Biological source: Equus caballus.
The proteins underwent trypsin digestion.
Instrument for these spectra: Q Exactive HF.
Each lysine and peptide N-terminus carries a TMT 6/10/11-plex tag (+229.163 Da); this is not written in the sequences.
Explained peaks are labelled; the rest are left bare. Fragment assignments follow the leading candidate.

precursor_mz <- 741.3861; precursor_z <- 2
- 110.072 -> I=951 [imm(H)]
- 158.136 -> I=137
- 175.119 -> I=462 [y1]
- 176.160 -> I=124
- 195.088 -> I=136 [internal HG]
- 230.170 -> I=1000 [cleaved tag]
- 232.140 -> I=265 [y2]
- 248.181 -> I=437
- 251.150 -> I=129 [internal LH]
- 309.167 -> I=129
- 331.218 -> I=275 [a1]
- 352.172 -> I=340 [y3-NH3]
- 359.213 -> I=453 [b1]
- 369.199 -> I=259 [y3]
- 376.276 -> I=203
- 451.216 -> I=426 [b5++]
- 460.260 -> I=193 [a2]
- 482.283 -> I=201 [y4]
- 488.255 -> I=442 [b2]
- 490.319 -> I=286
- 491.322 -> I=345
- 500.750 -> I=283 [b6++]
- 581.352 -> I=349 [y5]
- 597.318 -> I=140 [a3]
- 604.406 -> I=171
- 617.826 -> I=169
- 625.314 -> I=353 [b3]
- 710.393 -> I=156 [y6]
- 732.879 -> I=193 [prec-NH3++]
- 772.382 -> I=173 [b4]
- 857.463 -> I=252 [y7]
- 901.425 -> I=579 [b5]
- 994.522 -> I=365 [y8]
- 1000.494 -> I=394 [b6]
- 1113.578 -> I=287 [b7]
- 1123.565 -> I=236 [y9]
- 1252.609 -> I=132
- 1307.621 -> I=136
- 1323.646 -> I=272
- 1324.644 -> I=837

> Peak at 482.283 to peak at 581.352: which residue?
Observed difference: 99.069. Matching residue: valine (V). Residue mass: 99.068.

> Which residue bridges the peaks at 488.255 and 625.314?
Here the gap is 137.059, a match for histidine (H) with its residue mass of 137.059.

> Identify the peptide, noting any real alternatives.
EEHFEVLHGR
Estimated probability: 0.99
Also possible: n/a

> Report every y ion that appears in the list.
y1, y2, y3, y4, y5, y6, y7, y8 and y9.